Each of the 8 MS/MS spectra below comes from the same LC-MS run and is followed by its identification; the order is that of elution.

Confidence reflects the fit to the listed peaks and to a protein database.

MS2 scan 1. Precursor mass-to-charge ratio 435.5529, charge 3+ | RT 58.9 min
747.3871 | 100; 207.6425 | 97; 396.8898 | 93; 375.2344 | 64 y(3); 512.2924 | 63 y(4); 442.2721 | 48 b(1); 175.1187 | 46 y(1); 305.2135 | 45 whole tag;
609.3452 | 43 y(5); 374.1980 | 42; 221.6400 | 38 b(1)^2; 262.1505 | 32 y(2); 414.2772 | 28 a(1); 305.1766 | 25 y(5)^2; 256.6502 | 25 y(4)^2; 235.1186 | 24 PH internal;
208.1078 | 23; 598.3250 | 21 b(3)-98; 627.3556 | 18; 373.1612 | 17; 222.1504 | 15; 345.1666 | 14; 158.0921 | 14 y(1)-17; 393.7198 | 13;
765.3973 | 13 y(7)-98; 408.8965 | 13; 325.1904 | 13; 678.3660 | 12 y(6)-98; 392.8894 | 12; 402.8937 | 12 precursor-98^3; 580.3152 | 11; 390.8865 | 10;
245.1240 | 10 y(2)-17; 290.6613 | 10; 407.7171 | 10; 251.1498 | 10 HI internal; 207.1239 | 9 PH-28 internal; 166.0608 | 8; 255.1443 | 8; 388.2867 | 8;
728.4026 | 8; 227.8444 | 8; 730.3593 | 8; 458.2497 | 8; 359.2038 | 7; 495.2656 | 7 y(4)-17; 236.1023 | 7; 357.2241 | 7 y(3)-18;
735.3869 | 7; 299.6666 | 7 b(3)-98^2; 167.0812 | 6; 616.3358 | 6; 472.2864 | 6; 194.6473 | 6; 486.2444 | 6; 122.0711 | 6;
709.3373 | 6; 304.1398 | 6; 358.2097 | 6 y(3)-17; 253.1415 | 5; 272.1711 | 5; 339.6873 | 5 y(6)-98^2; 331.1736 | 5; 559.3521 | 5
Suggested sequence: [TMTpro]-HSS[Phospho]PHISR
Estimated confidence: 0.98
Could also be: none in contention
Mass error: +0.8 ppm
Cleavages seen: 6 of 7

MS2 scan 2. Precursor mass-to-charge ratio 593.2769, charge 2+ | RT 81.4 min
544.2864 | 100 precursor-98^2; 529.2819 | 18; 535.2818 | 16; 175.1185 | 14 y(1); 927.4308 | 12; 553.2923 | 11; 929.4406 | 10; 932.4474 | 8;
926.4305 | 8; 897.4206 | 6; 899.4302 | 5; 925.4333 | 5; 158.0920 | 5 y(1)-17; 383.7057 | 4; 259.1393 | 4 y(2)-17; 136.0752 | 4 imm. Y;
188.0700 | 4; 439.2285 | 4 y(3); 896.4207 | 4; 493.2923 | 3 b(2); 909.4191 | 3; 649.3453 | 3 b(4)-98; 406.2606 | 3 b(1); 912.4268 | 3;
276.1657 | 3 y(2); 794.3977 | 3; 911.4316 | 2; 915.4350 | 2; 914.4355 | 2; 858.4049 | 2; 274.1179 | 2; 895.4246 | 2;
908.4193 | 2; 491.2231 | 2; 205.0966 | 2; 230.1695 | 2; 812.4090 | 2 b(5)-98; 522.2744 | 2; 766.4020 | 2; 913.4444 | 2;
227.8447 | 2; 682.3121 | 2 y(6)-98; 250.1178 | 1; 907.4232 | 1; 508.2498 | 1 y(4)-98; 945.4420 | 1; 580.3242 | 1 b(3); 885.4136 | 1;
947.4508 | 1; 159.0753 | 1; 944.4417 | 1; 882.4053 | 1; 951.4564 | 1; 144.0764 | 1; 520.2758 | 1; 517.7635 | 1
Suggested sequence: [TMTpro]-TSSS[Phospho]YTR
Estimated confidence: 0.90
Could also be: none in contention
Mass error: -0.6 ppm
Cleavages seen: 6 of 6

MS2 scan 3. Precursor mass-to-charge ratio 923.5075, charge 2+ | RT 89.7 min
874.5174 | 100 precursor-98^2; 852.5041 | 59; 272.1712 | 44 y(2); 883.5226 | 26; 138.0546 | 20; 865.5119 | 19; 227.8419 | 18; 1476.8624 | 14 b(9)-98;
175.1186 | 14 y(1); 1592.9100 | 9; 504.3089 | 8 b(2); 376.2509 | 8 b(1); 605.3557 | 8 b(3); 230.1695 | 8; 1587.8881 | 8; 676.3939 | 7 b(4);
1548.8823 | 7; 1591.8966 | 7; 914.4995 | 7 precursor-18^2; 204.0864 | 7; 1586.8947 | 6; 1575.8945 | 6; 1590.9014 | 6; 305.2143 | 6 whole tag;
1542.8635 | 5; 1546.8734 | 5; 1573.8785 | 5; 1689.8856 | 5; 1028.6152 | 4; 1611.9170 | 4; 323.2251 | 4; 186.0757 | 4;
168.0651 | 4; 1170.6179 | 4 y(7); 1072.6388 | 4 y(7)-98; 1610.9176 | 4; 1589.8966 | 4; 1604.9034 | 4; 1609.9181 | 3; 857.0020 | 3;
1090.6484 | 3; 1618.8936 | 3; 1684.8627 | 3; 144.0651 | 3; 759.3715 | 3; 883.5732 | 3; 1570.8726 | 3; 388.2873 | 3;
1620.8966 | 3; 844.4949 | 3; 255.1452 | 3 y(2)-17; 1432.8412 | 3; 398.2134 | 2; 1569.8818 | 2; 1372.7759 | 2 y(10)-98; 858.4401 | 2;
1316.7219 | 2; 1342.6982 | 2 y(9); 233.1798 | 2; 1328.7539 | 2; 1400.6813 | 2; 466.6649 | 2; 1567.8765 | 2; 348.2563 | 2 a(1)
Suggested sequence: [TMTpro]-AQTAPTK[TMTpro]TS[Phospho]PR
Estimated confidence: 0.95
Could also be: none in contention
Mass error: -0.1 ppm
Cleavages seen: 6 of 10

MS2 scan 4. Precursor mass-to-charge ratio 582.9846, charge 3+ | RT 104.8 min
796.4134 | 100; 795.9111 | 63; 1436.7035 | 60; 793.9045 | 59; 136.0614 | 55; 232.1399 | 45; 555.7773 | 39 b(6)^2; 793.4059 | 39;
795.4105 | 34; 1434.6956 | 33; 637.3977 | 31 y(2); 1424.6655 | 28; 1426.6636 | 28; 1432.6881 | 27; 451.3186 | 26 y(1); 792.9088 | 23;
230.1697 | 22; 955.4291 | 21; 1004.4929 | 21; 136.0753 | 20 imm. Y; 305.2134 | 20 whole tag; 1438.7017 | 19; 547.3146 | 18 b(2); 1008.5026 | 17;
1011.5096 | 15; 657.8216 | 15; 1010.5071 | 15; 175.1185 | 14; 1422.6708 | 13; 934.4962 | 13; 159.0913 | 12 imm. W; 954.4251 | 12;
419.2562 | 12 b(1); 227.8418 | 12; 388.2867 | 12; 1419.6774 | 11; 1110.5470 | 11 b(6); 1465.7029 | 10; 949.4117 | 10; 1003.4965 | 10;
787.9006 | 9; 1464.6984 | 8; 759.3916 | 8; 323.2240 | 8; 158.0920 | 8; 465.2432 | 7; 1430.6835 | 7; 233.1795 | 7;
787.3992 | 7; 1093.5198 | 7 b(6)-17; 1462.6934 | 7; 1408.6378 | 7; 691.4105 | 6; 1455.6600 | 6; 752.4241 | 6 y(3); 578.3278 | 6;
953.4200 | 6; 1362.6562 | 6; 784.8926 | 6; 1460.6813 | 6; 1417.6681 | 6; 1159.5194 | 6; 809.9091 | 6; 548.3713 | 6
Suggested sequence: [TMTpro]-NQYREDWK[TMTpro]
Estimated confidence: 0.99
Could also be: none in contention
Mass error: -1.5 ppm
Cleavages seen: 5 of 7

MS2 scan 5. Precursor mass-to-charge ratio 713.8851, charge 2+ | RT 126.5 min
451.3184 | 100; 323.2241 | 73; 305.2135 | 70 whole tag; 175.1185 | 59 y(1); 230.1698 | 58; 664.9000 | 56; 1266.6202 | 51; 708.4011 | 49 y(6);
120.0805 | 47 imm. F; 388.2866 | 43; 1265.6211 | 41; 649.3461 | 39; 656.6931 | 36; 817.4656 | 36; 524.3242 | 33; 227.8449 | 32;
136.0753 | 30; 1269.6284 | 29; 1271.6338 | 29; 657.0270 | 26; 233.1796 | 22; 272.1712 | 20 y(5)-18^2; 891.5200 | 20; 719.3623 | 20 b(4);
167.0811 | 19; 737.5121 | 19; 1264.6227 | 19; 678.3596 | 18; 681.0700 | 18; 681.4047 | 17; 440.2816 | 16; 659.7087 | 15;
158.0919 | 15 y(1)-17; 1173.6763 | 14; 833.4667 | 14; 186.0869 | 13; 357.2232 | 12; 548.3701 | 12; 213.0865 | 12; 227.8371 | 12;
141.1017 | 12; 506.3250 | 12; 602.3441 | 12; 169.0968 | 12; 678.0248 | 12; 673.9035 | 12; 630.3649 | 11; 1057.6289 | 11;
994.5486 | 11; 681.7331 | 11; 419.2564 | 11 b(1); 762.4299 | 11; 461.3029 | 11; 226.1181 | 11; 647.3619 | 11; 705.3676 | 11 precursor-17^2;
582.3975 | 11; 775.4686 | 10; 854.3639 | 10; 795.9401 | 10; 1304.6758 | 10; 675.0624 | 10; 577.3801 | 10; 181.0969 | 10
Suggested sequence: [TMTpro]-NQGDFSLSVR
Estimated confidence: 0.90
Could also be: none in contention
Mass error: +1.4 ppm
Cleavages seen: 3 of 9

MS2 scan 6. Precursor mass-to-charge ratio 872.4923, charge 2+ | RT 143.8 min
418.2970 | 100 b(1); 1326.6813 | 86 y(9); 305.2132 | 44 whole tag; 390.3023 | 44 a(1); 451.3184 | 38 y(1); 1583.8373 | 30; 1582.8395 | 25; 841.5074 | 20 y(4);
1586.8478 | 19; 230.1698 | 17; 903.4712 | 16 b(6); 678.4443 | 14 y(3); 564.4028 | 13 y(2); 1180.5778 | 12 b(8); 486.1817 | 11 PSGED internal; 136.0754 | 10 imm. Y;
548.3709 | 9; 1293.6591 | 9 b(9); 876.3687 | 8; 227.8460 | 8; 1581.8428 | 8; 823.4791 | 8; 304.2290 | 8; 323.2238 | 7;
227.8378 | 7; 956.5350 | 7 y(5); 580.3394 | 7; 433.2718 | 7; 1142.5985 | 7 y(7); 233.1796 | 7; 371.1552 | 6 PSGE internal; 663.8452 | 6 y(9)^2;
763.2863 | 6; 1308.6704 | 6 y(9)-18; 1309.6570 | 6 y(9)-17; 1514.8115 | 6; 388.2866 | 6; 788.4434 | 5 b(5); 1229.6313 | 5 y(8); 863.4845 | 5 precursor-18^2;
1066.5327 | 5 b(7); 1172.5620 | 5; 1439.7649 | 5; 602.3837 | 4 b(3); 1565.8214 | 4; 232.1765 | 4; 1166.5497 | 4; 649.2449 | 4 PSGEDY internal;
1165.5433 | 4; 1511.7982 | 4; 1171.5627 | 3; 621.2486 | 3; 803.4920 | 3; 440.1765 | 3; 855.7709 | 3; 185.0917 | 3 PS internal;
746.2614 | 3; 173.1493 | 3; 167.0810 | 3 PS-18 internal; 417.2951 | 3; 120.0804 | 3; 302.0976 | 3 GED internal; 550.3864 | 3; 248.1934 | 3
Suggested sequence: [TMTpro]-LPSGEDYNLK[TMTpro]
Estimated confidence: 0.99
Could also be: none in contention
Mass error: +0.0 ppm
Cleavages seen: 8 of 9

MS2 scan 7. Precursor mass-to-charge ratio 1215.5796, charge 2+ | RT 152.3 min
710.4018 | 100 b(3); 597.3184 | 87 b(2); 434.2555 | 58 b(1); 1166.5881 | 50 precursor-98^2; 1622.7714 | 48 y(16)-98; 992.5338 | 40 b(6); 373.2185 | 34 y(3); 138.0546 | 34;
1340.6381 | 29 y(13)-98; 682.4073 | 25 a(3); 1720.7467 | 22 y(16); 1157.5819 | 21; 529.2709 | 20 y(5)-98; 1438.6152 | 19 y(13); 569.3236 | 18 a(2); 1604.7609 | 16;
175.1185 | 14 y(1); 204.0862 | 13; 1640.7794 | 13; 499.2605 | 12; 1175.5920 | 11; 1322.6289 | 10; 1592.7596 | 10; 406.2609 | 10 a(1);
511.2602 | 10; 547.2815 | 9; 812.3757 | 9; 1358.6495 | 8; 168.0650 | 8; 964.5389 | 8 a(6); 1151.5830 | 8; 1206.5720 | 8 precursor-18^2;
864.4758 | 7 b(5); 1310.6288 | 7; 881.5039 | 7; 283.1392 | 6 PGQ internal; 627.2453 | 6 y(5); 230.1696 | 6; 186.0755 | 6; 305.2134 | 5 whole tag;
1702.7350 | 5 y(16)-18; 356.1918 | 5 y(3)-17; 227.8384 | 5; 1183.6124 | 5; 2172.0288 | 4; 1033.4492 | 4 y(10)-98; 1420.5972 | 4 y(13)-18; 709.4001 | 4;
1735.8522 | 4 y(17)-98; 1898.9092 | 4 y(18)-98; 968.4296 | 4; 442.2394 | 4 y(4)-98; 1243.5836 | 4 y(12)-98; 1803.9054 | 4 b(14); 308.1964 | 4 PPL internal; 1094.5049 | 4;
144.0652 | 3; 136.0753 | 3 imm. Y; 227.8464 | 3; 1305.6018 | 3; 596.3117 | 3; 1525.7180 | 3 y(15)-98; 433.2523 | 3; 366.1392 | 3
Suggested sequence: [TMTpro]-EYIPGQPPLSQSSDSS[Phospho]PTR
Estimated confidence: 0.95
Could also be: none in contention
Mass error: +0.4 ppm
Cleavages seen: 8 of 18

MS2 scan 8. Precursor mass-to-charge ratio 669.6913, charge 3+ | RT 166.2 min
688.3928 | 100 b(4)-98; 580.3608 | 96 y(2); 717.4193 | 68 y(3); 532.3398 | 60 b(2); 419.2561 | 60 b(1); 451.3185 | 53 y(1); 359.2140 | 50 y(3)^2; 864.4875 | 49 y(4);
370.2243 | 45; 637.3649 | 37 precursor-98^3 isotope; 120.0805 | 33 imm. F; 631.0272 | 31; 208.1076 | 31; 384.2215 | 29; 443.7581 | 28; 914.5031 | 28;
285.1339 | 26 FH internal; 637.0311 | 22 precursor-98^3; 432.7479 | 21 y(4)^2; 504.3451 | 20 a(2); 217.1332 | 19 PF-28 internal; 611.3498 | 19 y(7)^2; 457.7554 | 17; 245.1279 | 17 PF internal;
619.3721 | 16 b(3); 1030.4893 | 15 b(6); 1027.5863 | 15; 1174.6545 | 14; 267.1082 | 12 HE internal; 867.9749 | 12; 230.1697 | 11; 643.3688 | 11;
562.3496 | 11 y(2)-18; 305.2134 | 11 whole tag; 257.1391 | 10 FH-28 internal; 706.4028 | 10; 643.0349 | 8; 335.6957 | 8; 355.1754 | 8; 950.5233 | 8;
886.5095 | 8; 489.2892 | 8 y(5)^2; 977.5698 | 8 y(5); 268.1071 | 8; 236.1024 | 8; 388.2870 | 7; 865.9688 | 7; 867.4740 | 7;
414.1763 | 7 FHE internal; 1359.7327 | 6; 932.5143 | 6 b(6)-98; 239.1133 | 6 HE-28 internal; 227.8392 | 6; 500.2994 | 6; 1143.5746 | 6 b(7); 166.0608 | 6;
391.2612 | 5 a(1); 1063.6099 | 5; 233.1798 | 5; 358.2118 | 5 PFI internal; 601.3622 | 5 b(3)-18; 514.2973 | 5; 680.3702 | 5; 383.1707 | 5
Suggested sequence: [TMTpro]-NLSS[Phospho]PFIFHEK[TMTpro]
Estimated confidence: 0.98
Could also be: none in contention
Mass error: -0.1 ppm
Cleavages seen: 9 of 10

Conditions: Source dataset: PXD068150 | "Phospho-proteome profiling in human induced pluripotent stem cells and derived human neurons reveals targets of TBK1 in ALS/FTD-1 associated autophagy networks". The material is from Homo sapiens. Cell pellets lysed in guanidine HCl, reduced, alkylated, LysC/trypsin digested, TMTpro 18-plex labelled and pooled; TiO2 phosphopeptide enrichment with flow-through kept; high-pH reversed-phase fractionation; Orbitrap LC-MS/MS with HCD MS2. The protein sample was treated with trypsin for digestion. Fragmentation = HCD.